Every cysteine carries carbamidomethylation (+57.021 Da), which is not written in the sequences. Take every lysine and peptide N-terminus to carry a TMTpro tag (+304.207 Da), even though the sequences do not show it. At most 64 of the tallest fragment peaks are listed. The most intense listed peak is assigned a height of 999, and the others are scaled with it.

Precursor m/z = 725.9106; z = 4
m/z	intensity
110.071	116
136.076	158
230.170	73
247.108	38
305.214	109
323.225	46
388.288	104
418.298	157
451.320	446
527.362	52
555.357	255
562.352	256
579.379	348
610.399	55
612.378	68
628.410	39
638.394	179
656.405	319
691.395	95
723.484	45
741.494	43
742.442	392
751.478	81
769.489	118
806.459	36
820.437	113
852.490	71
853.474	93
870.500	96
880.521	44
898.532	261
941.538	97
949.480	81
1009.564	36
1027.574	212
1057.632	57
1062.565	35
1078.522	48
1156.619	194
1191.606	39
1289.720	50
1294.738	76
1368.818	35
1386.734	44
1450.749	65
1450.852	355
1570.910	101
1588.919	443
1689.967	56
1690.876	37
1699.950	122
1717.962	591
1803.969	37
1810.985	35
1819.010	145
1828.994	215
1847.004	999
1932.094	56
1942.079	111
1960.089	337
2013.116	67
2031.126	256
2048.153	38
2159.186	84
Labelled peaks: {"y1": 451.320, "y2": 579.379, "y3": 742.442, "y4": 870.500, "y5": 941.538, "b1": 418.298, "b2": 555.357, "b3": 656.405, "b4": 769.489, "b5": 898.532, "b6": 1027.574, "b7": 1156.619, "b8": 1588.919, "b9": 1717.962, "b10": 1847.004, "b11": 1960.089, "b12": 2031.126, "b13": 2159.186, "y2-17": 562.352, "y4-18": 852.490, "y4-17": 853.474, "b3-18": 638.394, "b4-18": 751.478, "b5-18": 880.521, "b6-18": 1009.564, "b8-18": 1570.910, "b9-18": 1699.950, "b10-18": 1828.994, "b11-18": 1942.079, "b12-18": 2013.116, "a2": 527.362, "a3": 628.410, "a4": 741.494, "a9": 1689.967, "a10": 1819.010, "a11": 1932.094, "EEK internal": 691.395, "EEEK internal": 820.437, "immonium H": 110.071, "immonium Y": 136.076, "cleaved tag": 305.214}
Leading candidate: LHTLEEEKEELAQYQK
Chance of being right: 99%
Modifications: only the fixed ones
Molecular formula: C111[13C]21H213N25[15N]6O40
Observed mass: 2899.613 Da
Residues whose order the peaks leave open: none

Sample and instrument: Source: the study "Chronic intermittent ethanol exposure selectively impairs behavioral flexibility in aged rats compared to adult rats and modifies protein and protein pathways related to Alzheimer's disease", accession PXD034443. Sample species: Rattus norvegicus. The protease used was trypsin. Instrument for these spectra: Q Exactive HF.